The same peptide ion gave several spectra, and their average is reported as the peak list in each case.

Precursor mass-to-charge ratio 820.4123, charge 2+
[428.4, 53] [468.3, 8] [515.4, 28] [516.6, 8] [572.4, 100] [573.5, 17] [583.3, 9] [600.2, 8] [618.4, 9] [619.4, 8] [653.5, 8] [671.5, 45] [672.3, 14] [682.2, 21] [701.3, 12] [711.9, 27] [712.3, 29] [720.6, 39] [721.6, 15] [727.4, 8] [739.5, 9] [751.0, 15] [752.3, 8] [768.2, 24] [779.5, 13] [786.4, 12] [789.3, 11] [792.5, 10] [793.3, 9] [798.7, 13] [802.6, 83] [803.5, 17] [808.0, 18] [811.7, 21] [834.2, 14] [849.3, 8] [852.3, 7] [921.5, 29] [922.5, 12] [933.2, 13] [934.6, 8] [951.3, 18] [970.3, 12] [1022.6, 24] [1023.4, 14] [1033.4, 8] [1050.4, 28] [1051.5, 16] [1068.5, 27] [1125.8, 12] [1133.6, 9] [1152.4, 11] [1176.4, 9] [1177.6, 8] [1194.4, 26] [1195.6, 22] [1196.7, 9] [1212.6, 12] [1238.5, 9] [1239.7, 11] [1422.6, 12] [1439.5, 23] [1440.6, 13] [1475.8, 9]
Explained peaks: 428.4 y4, 515.4 y5 +S, 572.4 y6 +G, 671.5 y7 +V, 921.5 y9 +SY, 1022.6 y10 +T, 720.6 y14²⁺, 618.4 b6, 1068.5 b10, 1212.6 b12 +GS, 1133.6 y11-H2O, 701.3 b7-H2O, 789.3 b8-NH3, 1475.8 b15-H2O, 811.7 prec-H2O²⁺, 516.6 y5 M+1, 573.5 y6 M+1, 922.5 y9 M+1, 1023.4 y10 M+1
Peptide candidates:
#1 TVSNSETSYVGSPALK (confidence 0.99)
Mods: none
Chemical formula: C70H114N18O27
Calculated mass: 1638.8101 Da
Backbone bonds with an ion: 7 of 15
Source protein: Protein spt2 (spt2, O94714)
Residues: 270-285
Order not fixed by the main ion series: T1-V2, S3-E6, S8-Y9, P13-K16

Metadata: Sample: Schizosaccharomyces pombe. Fragmentation type: CID. Low-resolution MS/MS; allow 0.5 m/z on fragment masses.